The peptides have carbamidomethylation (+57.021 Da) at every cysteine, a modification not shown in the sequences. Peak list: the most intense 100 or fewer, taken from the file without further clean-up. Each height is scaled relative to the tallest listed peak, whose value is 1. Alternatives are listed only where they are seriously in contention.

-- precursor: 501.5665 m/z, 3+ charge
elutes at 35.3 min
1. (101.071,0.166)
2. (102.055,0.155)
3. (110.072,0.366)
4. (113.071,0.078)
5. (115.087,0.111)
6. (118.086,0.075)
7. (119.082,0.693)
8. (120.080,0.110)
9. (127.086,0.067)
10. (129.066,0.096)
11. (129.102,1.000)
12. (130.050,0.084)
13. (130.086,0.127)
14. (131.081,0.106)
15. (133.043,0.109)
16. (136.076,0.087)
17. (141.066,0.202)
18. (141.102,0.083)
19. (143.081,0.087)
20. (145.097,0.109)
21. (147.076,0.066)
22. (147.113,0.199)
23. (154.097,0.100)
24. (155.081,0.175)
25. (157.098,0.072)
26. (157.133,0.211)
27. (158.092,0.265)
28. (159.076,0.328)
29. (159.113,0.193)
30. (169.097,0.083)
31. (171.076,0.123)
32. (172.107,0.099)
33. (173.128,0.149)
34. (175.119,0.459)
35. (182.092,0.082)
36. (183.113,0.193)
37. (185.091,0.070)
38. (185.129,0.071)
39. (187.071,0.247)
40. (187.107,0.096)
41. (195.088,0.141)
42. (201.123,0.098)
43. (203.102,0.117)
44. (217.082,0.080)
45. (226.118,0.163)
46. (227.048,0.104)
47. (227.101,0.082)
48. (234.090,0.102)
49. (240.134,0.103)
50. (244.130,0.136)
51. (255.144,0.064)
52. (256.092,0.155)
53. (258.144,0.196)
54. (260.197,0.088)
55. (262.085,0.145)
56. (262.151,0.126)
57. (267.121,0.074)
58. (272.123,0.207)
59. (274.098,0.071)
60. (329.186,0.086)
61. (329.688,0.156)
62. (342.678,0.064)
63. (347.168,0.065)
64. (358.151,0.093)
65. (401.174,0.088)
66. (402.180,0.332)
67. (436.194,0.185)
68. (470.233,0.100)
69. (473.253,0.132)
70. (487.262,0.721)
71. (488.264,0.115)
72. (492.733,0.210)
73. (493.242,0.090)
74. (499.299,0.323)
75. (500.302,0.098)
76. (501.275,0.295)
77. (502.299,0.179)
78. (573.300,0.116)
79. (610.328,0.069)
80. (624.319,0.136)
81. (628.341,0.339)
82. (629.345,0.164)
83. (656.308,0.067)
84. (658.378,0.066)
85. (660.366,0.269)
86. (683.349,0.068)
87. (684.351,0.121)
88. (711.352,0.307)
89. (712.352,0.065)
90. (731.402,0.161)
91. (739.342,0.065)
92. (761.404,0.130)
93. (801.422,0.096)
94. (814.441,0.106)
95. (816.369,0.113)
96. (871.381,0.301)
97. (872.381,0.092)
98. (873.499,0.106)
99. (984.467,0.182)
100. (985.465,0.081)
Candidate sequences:
  TCTGVLCSHPQSR (99%)
Molecular formula: C59H99N21O21S2
Explained intensity: 28%
Cleavages seen: 8 of 12
Neutral mass: 1501.678 Da
Fragment matches: y1 = 175.119, y2 = 262.151, y4 = 487.262, y5 = 624.319, y6 = 711.352, y7 = 871.381, y7²⁺ = 436.194, y8 = 984.467, y8²⁺ = 492.733, b2 = 262.085, y1-NH3 = 158.092, y4-NH3 = 470.233, a2 = 234.090, internal-TGV-H2O = 240.134, internal-TGV = 258.144, immonium Q = 101.071, immonium H = 110.072, immonium C(cam) = 133.043, y4+i = 488.264, y6+i = 712.352, y7+i = 872.381, y8+i = 985.465

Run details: Species sampled: Arabidopsis thaliana. Sample details: genotype: FER-GFP transgenic; treatment: FER-GFP pull-down. Protein cleavage by trypsin. Spectra were acquired by HCD fragmentation; the instrument was Q Exactive Plus.